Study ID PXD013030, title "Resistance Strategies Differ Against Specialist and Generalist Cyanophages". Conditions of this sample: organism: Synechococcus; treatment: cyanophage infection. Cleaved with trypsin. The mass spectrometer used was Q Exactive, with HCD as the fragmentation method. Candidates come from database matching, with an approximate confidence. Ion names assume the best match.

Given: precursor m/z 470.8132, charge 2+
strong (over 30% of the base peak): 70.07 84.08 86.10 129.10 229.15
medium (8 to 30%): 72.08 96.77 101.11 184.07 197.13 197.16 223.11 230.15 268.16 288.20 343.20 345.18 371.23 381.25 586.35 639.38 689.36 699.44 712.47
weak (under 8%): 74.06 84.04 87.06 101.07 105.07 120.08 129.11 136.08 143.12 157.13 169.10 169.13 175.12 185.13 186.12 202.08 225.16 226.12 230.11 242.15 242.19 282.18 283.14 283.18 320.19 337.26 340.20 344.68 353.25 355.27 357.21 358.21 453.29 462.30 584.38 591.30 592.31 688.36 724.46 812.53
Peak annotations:
70.07	immonium P
74.06	immonium T
84.08	immonium K-NH3
86.10	immonium L/I
101.11	a1
225.16	b2-NH3
229.15	y2
230.11	int(GAT)
242.15	int(IGA)
242.19	b2
337.26	b3-H2O
343.20	int(IGAT)
355.27	b3
358.21	int(GATK)
462.30	prec-NH3(2+)
584.38	b6
586.35	y6
699.44	y7
712.47	b7
812.53	y8
Top hit: KLIGATKPL 98%
Chemical formula: C44H81N11O11
Theoretical neutral mass: 939.6117 Da
Precursor error: +0.2 ppm
Backbone bonds with an ion: 5 of 8
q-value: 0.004
Residues the ladder does not order: G4-T6, P8-L9